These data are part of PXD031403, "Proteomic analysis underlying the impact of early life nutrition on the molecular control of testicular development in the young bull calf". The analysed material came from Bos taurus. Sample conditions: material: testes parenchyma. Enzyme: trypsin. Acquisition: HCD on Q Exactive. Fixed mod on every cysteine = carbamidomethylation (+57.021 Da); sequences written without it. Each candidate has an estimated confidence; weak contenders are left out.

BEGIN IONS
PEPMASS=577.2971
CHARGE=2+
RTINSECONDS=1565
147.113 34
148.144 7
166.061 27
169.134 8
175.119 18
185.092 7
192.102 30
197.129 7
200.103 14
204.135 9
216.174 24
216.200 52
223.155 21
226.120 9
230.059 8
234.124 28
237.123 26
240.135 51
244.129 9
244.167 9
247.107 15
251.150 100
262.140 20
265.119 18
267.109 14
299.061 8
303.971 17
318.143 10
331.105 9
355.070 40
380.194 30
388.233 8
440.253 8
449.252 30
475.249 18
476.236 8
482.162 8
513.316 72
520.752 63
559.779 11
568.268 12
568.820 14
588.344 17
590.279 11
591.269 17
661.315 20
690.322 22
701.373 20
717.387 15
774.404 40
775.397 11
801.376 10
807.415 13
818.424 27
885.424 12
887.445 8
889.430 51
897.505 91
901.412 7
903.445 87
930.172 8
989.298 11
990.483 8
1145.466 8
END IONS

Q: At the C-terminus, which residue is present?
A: Lysine, K.

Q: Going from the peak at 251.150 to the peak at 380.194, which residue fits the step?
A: Delta = 129.044; match: glutamate (E) (residue mass 129.043).

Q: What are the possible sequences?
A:
1. LHELADNVDK - 99%

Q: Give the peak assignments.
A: b2 (251.150), y8 (903.445), y9++ (520.752), y7 (774.404), y1 (147.113), b3 (380.194), a2 (223.155), y6 (661.315), y2 (262.140), y4 (475.249), y8-H2O (885.424), y5 (590.279), y2-H2O (244.129)